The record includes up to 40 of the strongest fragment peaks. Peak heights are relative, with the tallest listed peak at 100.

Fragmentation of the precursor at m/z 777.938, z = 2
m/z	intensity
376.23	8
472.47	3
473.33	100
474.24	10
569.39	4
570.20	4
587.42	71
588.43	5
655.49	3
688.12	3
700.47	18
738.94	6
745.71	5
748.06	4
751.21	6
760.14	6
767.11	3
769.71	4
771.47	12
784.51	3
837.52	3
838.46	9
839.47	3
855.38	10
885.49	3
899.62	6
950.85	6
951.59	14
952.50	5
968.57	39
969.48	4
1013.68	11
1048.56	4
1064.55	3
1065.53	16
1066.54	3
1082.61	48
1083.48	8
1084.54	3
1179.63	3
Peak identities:
- y1, 376.23
- y2, 473.33
- y3, 587.42
- y4, 700.47
- y5, 771.47
- y6, 899.62
- y7, 1013.68
- b7, 784.51
- b8, 855.38
- b9, 968.57
- b10, 1082.61
- b11, 1179.63
- y3-H2O, 569.39
- b8-H2O, 837.52
- b8-NH3, 838.46
- b9-NH3, 951.59
- b10-H2O, 1064.55
- b10-NH3, 1065.53
- y2 iso1, 474.24
- y3 iso1, 588.43
- b8-NH3 iso1, 839.47
- b9-NH3 iso1, 952.50
- b9 iso1, 969.48
- b10-NH3 iso1, 1066.54
- b10 iso1, 1083.48
Match: VLEEANQAINPK(tmt)
Conf.: 99%
Intensity explained: 87% | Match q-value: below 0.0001 | From protein: Probable ATP-dependent RNA helicase DDX17 (DDX17, Q92841) | Position in protein: 536-547 | Protein's organism: Homo sapiens | Observed mass: 1553.861 Da

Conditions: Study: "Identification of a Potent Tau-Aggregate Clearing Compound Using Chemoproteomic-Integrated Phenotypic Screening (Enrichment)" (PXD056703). The sample derives from Homo sapiens. Live SH-SY5Y cells treated with probe (5 µM) ± competitor (25 µM) 30 min; lysis, CuAAC click to biotin-azide, MeOH/CHCl3 precipitation, reduction/alkylation, streptavidin enrichment, on-bead trypsin digestion, TMT labelling, fractionation; Orbitrap Fusion Lumos. Experimental condition: strain: SH-SY5Y; material: cell lysate; extract: streptavidin enrichment of probe-labelled proteins. Peptides were generated by digestion with trypsin. Instrument and fragmentation method: Orbitrap Fusion Lumos, CID. Fragment masses are of low resolution, good to about 0.5 m/z.